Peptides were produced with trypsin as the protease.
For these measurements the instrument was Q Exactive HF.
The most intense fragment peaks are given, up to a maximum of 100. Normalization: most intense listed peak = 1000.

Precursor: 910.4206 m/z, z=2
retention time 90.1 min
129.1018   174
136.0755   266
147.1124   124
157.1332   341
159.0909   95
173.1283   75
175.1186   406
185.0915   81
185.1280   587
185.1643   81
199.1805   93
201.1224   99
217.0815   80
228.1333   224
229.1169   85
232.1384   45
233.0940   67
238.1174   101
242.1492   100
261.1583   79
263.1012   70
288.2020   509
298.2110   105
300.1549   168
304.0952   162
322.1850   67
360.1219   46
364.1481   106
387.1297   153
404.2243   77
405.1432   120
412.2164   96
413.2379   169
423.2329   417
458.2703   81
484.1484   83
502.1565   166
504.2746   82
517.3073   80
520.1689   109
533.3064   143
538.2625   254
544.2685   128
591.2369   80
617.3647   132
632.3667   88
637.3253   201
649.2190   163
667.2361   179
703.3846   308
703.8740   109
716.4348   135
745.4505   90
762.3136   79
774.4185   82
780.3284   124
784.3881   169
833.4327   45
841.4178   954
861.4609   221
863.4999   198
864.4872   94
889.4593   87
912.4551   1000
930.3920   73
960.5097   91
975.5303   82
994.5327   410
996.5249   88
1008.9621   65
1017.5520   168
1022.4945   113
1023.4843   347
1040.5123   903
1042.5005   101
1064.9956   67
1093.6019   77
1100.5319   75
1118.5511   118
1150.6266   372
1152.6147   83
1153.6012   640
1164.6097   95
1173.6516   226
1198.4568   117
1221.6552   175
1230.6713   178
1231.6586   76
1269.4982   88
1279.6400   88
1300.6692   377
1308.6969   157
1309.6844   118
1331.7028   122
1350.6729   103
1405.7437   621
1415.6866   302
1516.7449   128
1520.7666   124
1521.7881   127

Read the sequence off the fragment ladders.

A neutral mass of 1818.827 Da follows from the precursor at m/z 910.4206 with charge 2+.

y ions in order from the C-terminus, measured from water plus a proton (19.018):
y1 175.1186: +156.1008 = R
y2 322.1850: +147.0664 = F
y3 423.2329: +101.0479 = T
y4 538.2625: +115.0296 = D
y5 637.3253: +99.0628 = V
y6 784.3881: +147.0628 = F
y7 841.4178: +57.0297 = G
y8 912.4551: +71.0373 = A
y9 1040.5123: +128.0572 = Q
y10 1153.6012: +113.0889 = L/I
y11 1300.6692: +147.0680 = F
y12 1415.6866: +115.0174 = D
y13 1516.7449: +101.0583 = T
MH+ minus the last y ion: 303.09 = a gap (residues unknown)

b series from the N-terminal end, starting value H+ (1.007):
b? 304.0952: +303.0879 = a gap (residues unknown)
b? 405.1432: +101.0480 = T
b? 520.1689: +115.0257 = D
b? 667.2361: +147.0672 = F
b? 780.3284: +113.0923 = L/I

Sequence with mass gaps: {303.0879}TDFLQAGFVDTFR. Read L as L or I.

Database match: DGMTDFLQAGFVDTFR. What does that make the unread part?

The gap of 303.0879 is DGM, calculated 303.089.
Total: 1818.825 Da calculated, 1818.827 Da from the precursor.

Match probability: 99%
Fragment assignments:
| m/z | ion |
|---|---|
| 912.4551 | y8 |
| 841.4178 | y7 |
| 1040.5123 | y9 |
| 1153.6012 | y10 |
| 423.2329 | y3 |
| 175.1186 | y1 |
| 1300.6692 | y11 |
| 1023.4843 | y9-17 |
| 1415.6866 | y12 |
| 538.2625 | y4 |
| 637.3253 | y5 |
| 667.2361 | b6 |
| 784.3881 | y6 |
| 502.1565 | b5-18 |
| 649.2190 | b6-18 |
| 304.0952 | b3 |
| 387.1297 | b4-18 |
| 1516.7449 | y13 |
| 780.3284 | b7 |
| 405.1432 | b4 |
| 1022.4945 | y9-18 |
| 520.1689 | b5 |
| 364.1481 | internal TDF |
| 242.1492 | internal LQ |
| 217.0815 | internal TD |
| 261.1583 | internal FL |
| 762.3136 | b7-18 |
| 263.1012 | internal DF |
| 233.0940 | internal MT |
| 322.1850 | y2 |
Probable co-eluting peptide: LALDPSAGVMFVLTDIR, charge 2, m/z 909.50; its peaks: b2 185.1280, y2 288.2020, b3 298.2110, b4 413.2379, y4 504.2746, y7 863.4999, y8 994.5327, y9 1093.6019, y10 1150.6266, y11 1221.6552, y12 1308.6969, y13 1405.7437, y14 1520.7666